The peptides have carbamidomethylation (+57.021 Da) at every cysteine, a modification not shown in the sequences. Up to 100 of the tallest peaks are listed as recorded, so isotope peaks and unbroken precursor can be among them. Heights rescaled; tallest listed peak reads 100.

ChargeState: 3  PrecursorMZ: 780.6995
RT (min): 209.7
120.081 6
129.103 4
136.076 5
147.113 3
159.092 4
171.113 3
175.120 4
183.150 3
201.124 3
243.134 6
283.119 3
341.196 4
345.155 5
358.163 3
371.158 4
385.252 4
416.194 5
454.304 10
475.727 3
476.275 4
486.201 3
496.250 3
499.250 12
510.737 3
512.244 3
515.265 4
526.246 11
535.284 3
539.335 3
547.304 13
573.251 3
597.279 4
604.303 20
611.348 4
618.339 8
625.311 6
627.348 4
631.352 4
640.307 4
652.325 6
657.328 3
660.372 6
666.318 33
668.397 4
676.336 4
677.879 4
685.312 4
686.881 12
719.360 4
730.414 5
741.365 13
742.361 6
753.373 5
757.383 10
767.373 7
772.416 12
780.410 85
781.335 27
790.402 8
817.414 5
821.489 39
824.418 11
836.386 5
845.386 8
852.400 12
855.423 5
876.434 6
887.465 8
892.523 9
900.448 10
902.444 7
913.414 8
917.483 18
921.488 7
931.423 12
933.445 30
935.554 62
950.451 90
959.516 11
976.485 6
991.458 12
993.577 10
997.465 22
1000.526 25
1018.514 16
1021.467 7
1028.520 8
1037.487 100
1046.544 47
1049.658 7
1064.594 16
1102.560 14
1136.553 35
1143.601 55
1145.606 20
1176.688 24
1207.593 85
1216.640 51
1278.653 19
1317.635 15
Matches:
1) EMELSLNNMAAVSPNNVMGYR - 0.90
Mods: none
Elemental formula: C97H158N28O33S3
Error: +2.5 ppm
Intensity explained: 27%
Backbone bonds with an ion: 8 of 20
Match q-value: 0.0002
Protein: DnaK family protein (BN1205_070540, B9QLT2)
Location: 85-105
Taxon: Toxoplasma gondii
Assigned peaks:
m/z 175.120: y1 +R
m/z 526.246: y4 +MGY
m/z 625.311: y5 +V
m/z 950.451: y8 +PNN
m/z 475.727: y8²⁺
m/z 1037.487: y9 +S
m/z 1136.553: y10 +V
m/z 1207.593: y11 +A
m/z 604.303: y11²⁺
m/z 931.423: b8
m/z 510.737: y9-NH3²⁺
m/z 913.414: b8-H2O
m/z 136.076: imm Y

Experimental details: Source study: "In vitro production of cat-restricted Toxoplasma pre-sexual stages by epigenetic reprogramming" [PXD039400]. The study covers Homo sapiens and Toxoplasma gondii RH. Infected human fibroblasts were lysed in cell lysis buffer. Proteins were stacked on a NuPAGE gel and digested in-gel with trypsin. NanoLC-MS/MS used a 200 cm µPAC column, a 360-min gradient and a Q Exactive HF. Recorded for this sample: strain: RH AP2XII-1 mAID / AP2XI-2 mAID; material: infected human foreskin fibroblast cells; genotype: AP2XII-1 and AP2XI-2 conditional double knockdown (auxin-inducible degron); treatment: indole-3-acetic acid (AP2 depletion); time: 48 h; medium: DMEM with 10% fetal bovine serum. Enzyme: trypsin. The peptides were measured on Q Exactive HF.